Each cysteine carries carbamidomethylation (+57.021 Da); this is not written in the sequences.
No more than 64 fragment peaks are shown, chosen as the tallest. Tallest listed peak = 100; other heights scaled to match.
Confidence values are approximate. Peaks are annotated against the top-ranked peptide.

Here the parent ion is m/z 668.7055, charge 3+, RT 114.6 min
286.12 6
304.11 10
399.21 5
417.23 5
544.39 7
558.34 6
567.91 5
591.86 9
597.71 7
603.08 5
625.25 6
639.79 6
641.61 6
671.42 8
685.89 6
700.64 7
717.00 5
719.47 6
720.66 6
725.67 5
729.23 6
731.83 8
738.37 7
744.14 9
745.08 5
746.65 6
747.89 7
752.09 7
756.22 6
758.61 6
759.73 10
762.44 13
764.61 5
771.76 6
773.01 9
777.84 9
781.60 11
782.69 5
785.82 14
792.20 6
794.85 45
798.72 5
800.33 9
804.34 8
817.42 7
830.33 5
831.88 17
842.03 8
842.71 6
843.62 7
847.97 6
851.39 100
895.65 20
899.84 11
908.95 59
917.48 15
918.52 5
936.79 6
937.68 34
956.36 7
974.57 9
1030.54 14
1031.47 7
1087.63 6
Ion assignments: 286.12 -> y(3)-H2O | 304.11 -> y(3) | 399.21 -> y(4)-H2O | 417.23 -> y(4) | 773.01 -> y(15)-H2O 2+ | 794.85 -> b(15) 2+ | 804.34 -> b(7) | 831.88 -> y(16) 2+ | 851.39 -> b(16) 2+ | 895.65 -> y(17) 2+ | 908.95 -> b(17) 2+ | 917.48 -> y(9) or b(8) | 974.57 -> y(10) | 1030.54 -> b(9) | 1031.47 -> b(9) iso1
Shortlist:
1) DVQVFKSIIGKDGSLIDGL [99%]
Modified residues: none | Bond coverage: 7 of 18 | Observed mass: 2003.095 Da | Order not shown by the fragments: D1-V2, V4-S7, G10-L15, G18-L19

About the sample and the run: Source species: Schizosaccharomyces pombe OY26. Sample conditions: strain: oy26; material: whole cell lysate; extract: in-gel digest with AspN. Peptides were generated by digestion with Asp-N. The instrument in this experiment was LTQ Orbitrap Elite; ions were fragmented by CID. Expect fragment mass errors of up to 0.5 m/z.